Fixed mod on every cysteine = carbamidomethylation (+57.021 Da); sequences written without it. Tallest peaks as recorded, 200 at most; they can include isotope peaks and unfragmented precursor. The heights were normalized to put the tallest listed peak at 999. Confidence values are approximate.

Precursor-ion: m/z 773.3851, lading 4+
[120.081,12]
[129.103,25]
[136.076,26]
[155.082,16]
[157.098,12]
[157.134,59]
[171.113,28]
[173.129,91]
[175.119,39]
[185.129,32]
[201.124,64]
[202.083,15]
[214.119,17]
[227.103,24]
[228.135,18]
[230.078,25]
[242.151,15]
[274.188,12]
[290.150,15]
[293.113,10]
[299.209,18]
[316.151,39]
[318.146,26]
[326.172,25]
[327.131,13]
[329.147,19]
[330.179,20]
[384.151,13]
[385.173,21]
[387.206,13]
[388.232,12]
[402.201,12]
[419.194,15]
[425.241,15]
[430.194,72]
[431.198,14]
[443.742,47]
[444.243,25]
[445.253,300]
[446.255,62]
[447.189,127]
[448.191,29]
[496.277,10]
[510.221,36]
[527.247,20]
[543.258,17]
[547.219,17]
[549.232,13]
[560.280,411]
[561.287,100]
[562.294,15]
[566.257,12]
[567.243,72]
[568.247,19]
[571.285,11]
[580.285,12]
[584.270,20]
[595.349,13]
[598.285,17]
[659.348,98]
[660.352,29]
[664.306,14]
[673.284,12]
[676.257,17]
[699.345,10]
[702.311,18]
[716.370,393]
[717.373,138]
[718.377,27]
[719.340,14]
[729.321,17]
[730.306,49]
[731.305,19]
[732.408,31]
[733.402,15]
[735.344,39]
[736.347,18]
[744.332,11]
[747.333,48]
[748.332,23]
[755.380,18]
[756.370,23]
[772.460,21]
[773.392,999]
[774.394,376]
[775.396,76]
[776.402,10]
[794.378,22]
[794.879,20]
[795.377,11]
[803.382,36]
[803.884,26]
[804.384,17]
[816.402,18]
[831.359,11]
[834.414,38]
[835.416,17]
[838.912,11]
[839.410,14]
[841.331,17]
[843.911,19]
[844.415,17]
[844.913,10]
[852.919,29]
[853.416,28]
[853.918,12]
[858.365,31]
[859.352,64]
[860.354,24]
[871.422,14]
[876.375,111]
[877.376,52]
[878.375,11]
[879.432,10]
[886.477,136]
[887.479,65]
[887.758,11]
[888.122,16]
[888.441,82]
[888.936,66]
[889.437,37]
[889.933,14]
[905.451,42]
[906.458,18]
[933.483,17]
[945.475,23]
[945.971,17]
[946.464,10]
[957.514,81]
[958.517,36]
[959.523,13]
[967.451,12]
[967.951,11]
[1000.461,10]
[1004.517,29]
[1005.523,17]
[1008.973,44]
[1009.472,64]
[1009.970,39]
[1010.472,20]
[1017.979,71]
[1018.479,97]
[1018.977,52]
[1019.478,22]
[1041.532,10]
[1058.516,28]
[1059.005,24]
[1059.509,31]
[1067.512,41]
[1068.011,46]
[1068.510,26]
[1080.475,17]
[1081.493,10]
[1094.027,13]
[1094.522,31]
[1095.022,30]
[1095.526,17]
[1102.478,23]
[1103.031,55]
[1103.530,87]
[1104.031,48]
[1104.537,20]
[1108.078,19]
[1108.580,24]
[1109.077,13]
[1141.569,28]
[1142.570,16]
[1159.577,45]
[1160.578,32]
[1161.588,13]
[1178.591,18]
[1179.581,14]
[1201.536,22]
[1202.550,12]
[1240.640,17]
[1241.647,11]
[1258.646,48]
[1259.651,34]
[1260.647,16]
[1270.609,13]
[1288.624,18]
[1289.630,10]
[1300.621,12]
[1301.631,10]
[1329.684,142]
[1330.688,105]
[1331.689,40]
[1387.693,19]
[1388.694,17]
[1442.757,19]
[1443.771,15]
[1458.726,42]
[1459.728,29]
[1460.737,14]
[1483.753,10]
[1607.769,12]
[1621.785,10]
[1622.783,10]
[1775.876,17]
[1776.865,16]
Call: SIDNPGYEPEVVAVHPGGDTVAIGGVDGNVR, 99%
Molecular formula: C133H208N38O47
Monoisotopic mass: 3089.5054 Da
Error: +1.9 ppm
Intensity explained: 63%
Order not shown by the fragments: S1-I2, P9-E10, A13-H15, G18-D19
Labelled peaks: 129.103 int. GV-CO | 136.076 imm Y | 155.082 int. PG | 157.098 int. GV | 157.134 int. AI-CO | 171.113 int. VA | 173.129 a2+ | 175.119 y1+ | 185.129 int. AI | 201.124 b2+ | 202.083 int. DN-CO | 214.119 int. NV | 227.103 int. EP | 228.135 int. IGG | 230.078 int. DN | 242.151 int. AIG | 274.188 y2+ | 293.113 int. YE | 316.151 b3+ | 318.146 int. PGY | 326.172 int. PEV | 327.131 int. DNP | 329.147 int. GGVD | 330.179 y6++ | 384.151 int. DNPG | 388.232 y3+ | 402.201 a4+ | 425.241 int. PEVV | 430.194 b4+ | 431.198 b4+ 13C | 443.742 y9++ | 444.243 y9++ 13C | 445.253 y4+ | 446.255 y4+ 13C | 447.189 int. PGYE | 448.191 int. PGYE 13C | 496.277 int. PEVVA | 510.221 b5-NH3+ | 527.247 b5+ | 543.258 y5-NH3+ | 560.280 y5+ | 561.287 y5+ 13C | 562.294 y5+ 13C2 | 566.257 b6-H2O+ | 567.243 b6-NH3+ | 568.247 b6-NH3+ 13C | 584.270 b6+ | 595.349 int. PEVVAV | 659.348 y6+ | 660.352 y6+ 13C | 673.284 int. PGYEPE | 699.345 y7-NH3+ | 716.370 y7+ | 717.373 y7+ 13C | 718.377 y7+ 13C2 | 719.340 a7+ | 729.321 b7-H2O+ | 730.306 b7-NH3+ | 731.305 b7-NH3+ 13C | 747.333 b7+ | 748.332 b7+ 13C | 755.380 y8-H2O+ | 756.370 y8-NH3+ | 843.911 b16-H2O++ | 844.415 b16-H2O++ 13C | 844.913 b16-H2O++ 13C2 | 852.919 b16++ | 853.416 b16++ 13C | 853.918 b16++ 13C2 | 858.365 b8-H2O+ | 859.352 b8-NH3+ | 860.354 b8-NH3+ 13C | 876.375 b8+ | 877.376 b8+ 13C | 878.375 b8+ 13C2 | 886.477 y9+ | 887.479 y9+ 13C | 957.514 y10+ | 958.517 y10+ 13C | 959.523 y10+ 13C2 | 967.451 b19++ | 967.951 b19++ 13C | 1008.973 b20-H2O++ | 1009.472 b20-NH3++ | 1009.970 b20-NH3++ 13C | 1010.472 b20-NH3++ 13C2 | 1017.979 b20++ | 1018.479 b20++ 13C | 1018.977 b20++ 13C2 | 1019.478 b20++ 13C3 | 1059.005 b21-NH3++ | 1059.509 b21-NH3++ 13C | 1067.512 b21++ | 1068.011 b21++ 13C | 1068.510 b21++ 13C2 | 1094.027 b22-H2O++ | 1094.522 b22-NH3++ | 1095.022 b22-NH3++ 13C | 1095.526 b22-NH3++ 13C2 | 1102.478 b10+ | 1103.031 b22++ | 1103.530 b22++ 13C | 1104.031 b22++ 13C2 | 1104.537 b22++ 13C3 | 1108.078 y23++ | 1108.580 y23++ 13C | 1109.077 y23++ 13C2 | 1159.577 b23++ | 1201.536 b11+ | 1300.621 b12+ | 1301.631 b12+ 13C | 1329.684 y14+ | 1330.688 y14+ 13C | 1331.689 y14+ 13C2 | 1483.753 y16+ | 1607.769 b15+

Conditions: Species sampled: Homo sapiens. These are HCD spectra.